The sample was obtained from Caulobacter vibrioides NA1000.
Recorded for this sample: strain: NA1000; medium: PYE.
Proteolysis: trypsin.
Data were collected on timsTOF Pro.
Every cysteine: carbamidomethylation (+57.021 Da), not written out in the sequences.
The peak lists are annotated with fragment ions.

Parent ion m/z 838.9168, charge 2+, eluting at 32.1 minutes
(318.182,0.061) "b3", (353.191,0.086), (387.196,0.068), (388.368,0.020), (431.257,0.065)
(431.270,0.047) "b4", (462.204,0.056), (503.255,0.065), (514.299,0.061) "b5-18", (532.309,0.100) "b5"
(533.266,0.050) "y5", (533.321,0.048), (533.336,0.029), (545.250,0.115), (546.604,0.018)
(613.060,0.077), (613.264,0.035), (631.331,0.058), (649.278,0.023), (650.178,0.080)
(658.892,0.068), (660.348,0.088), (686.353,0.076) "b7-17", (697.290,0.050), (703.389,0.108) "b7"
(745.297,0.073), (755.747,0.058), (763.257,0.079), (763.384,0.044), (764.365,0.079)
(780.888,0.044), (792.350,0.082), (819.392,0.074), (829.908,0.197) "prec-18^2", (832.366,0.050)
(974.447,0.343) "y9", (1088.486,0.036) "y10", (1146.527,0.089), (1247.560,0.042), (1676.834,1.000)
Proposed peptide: IGFITGNPDQTASAER
How sure: high
Calculated monoisotopic mass: 1675.8166 Da; Mass error: +1.5 ppm; Explained intensity: 28%; Bond coverage: 6 of 15; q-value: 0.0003; Taxon: Caulobacter vibrioides; Precursor neutral mass: 1675.819 Da